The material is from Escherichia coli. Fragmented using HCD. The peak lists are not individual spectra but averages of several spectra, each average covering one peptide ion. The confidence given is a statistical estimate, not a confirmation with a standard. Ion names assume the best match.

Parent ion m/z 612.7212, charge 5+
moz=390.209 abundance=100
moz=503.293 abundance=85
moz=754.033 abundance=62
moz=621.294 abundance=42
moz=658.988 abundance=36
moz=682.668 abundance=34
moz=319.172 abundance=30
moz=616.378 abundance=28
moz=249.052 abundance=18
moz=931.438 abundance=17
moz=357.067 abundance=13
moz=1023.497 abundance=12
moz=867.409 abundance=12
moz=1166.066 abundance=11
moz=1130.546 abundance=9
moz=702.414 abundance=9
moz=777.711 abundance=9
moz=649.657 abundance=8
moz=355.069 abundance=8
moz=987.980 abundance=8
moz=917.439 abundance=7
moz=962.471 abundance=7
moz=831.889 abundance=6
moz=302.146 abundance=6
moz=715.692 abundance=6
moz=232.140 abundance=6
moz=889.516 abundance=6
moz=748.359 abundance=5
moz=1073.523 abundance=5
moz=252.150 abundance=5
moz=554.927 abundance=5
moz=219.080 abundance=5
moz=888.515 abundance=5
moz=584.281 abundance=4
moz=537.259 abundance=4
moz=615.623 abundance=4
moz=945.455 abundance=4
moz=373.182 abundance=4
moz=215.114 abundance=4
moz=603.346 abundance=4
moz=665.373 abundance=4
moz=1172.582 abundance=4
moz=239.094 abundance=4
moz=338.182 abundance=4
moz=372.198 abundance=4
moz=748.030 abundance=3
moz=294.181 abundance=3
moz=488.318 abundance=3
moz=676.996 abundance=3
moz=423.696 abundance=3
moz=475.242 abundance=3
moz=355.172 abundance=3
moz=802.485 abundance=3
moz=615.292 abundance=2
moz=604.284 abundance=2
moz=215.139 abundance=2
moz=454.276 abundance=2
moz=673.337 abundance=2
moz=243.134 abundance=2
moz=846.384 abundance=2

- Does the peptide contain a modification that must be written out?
  No, there is none to report.

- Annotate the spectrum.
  [(215.114, "y2-NH3+"), (232.140, "y2+"), (252.150, "y5++"), (302.146, "y3-NH3+"), (319.172, "y3+"), (338.182, "b3+"), (372.198, "y4-H2O+"), (373.182, "y4-NH3+"), (390.209, "y4+"), (423.696, "b7++"), (475.242, "b4+"), (503.293, "y5+"), (537.259, "b9++"), (554.927, "b14+++"), (604.284, "b5+"), (616.378, "y6+"), (621.294, "b16+++"), (658.988, "b17+++"), (682.668, "b18+++"), (715.692, "b19+++"), (754.033, "b20+++"), (777.711, "b21+++"), (831.889, "b14++"), (846.384, "b7+"), (867.409, "b15++"), (931.438, "b16++"), (945.455, "b8+"), (987.980, "b17++"), (1023.497, "b18++"), (1130.546, "b20++"), (1166.066, "b21++"), (1172.582, "b10+")]

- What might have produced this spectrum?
    ISHHENQVQVHSEHAQLAVDALLIASGR, probability 0.99